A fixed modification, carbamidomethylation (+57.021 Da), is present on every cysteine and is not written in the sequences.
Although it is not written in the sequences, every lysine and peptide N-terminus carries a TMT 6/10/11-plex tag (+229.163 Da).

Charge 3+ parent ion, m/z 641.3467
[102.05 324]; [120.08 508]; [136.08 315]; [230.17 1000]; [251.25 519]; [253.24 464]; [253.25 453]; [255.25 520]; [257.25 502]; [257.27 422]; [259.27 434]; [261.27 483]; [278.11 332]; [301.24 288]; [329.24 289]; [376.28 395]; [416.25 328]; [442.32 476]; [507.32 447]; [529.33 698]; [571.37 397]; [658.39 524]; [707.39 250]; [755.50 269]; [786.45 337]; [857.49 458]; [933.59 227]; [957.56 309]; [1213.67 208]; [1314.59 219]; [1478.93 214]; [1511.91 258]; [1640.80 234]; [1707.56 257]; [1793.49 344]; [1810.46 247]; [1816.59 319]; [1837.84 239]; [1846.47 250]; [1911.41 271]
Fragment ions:
y1 +K	376.28
y2 +M	507.32
y4 +AE	707.39
b1 +W	416.25
b2 +L	529.33
b4 +LL	755.50
b6 +SD	957.56
imm(E)	102.05
intact tag	230.17
Proposed peptide: WLLLSDEEAEMK (confidence 99%)
Mods: only the fixed ones | Formula: C81[13C]8H142N16[15N]2O26S | Calculated monoisotopic mass: 1921.0272 Da | Precursor neutral mass: 1921.018 Da | Order not shown by the fragments: S5-D6, A9-E10

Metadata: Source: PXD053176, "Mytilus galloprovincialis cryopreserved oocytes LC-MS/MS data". The sample was sourced from Mytilus galloprovincialis. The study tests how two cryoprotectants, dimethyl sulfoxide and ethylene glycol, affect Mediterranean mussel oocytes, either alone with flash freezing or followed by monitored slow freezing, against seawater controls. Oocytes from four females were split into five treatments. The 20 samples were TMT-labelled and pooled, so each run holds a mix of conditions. Protein digestion was performed with trypsin. MS instrument: LTQ Orbitrap Elite.